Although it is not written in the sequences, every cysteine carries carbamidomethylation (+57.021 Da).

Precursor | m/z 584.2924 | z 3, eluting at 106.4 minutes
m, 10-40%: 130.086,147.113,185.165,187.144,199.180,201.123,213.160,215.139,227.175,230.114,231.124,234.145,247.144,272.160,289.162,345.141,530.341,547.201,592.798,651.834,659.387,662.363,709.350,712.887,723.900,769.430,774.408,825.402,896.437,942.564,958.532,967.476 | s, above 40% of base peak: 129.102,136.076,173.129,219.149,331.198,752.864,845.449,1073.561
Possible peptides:
- VFSDTQDIADELKNR (high, 99%)
Modifications: none
Elemental formula: C74H119N21O28
Calculated monoisotopic mass: 1749.8533 Da
Share of listed intensity explained: 40%
Bond coverage: 10 of 14
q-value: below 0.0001
Precursor neutral mass: 1749.855 Da
Residues the ladder does not order: V1-F2, T5-Q6, L12-K13, N14-R15
Explained peaks: 219.149: a2+, 247.144: b2+, 289.162: y2+, 345.141: internal-DTQ, 530.341: y4+, 592.798: y10-NH3++, 651.834: y11++, 659.387: y5+, 709.350: y12++, 752.864: y13++, 774.408: y6+, 845.449: y7+, 958.532: y8+, 1073.561: y9+

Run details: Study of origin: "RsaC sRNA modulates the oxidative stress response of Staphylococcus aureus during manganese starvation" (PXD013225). Sample from Staphylococcus aureus. The sample: material: cytoplasmic proteins; method: label-free nanoLC-MS/MS. The enzyme used for digestion was trypsin.